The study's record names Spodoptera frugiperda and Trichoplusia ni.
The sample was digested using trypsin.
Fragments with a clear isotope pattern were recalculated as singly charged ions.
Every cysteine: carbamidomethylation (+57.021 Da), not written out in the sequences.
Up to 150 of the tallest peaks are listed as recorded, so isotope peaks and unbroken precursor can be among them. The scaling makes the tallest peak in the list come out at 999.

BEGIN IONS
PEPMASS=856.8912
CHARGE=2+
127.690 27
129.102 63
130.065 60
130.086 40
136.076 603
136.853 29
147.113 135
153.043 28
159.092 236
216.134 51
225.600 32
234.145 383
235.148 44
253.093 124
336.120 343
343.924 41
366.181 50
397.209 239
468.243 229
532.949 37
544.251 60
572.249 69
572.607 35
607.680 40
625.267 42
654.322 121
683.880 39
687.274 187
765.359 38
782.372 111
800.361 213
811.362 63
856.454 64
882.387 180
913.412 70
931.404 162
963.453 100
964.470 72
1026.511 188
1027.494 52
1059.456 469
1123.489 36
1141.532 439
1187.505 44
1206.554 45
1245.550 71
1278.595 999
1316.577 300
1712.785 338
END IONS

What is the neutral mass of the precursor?
1711.768 Da, where the mass equals 2 times (m/z − 1.00728).

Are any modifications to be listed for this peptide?
No modification to report.

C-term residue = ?
K, that is, lysine.

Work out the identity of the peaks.
147.113: y1+ +K; 234.145: y2+ +S; 397.209: y3+ +Y; 468.243: y4+ +A; 654.322: y5+ +W; 782.372: y6+ +Q; 913.412: y7+ +M; 1026.511: y8+ +L; 1141.532: y9+ +D; 1278.595: y10+ +H; 336.120: b3+ +GDY; 572.249: b5+ +VH; 687.274: b6+ +D; 800.361: b7+ +L; 931.404: b8+ +M; 1059.456: b9+ +Q; 1245.550: b10+ +W; 1316.577: b11+ +A; 129.102: y1-H2O+; 130.086: y1-NH3+; 216.134: y2-H2O+; 765.359: y6-NH3+; 544.251: a5+; 1712.785: p+; 253.093: internal HD; 366.181: internal HDL; 136.076: Imm-Y; 159.092: Imm-W; 235.148: y2+ 13C

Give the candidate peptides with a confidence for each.
GDYVHDLMQWAYSK (confidence 99%)

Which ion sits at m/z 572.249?
m/z 572.249 represents b5+, namely the first 5 residues (GDYVH), charge 1+.

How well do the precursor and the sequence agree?
The error is +0.8 ppm relative to the theoretical m/z of 856.8905.

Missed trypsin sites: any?
None present.

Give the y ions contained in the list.
y1, y2, y3, y4, y5, y6, y7, y8, y9 and y10.